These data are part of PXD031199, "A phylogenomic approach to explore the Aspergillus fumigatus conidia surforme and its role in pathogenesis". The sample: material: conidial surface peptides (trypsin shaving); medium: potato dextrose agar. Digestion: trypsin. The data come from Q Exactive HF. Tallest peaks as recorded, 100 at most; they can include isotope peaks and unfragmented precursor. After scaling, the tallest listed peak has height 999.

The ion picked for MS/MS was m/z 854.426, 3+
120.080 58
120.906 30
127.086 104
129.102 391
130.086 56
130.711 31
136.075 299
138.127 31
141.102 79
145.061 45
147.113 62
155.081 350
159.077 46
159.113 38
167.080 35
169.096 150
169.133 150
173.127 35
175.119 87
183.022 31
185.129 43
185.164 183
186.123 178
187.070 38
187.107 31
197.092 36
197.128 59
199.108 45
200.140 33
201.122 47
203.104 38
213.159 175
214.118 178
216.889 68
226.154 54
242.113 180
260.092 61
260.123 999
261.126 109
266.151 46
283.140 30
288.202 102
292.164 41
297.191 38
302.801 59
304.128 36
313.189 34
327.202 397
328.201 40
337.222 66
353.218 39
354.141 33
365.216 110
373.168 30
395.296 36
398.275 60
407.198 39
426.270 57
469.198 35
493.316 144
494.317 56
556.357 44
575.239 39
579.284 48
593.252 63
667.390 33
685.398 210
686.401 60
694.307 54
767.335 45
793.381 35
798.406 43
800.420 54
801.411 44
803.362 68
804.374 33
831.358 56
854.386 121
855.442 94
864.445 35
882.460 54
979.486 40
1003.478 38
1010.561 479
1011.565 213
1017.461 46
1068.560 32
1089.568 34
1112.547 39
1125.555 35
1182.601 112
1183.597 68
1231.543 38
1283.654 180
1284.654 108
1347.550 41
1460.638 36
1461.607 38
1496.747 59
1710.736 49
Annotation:
y3 +PGS	260.123
b2 +DA	187.070
b5 +YKD	593.252
b6 +T	694.307
b7 +H	831.358
b9 +SV	1017.461
b11 +DV	1231.543
b13 +DN	1460.638
b15 +HI	1710.736
y2-H2O	145.061
y3-H2O	242.113
b5-H2O	575.239
a2	159.077
a7	803.362
PAP internal	266.151
KPA internal	297.191
DTH internal	354.141
PAPV internal	365.216
Y immonium	136.075
y3 isotope	261.126
Assignment: DAYKDTHSVDVDNHIVKPAPVPGS
Conf.: 0.80
Observed mass: 2560.256 Da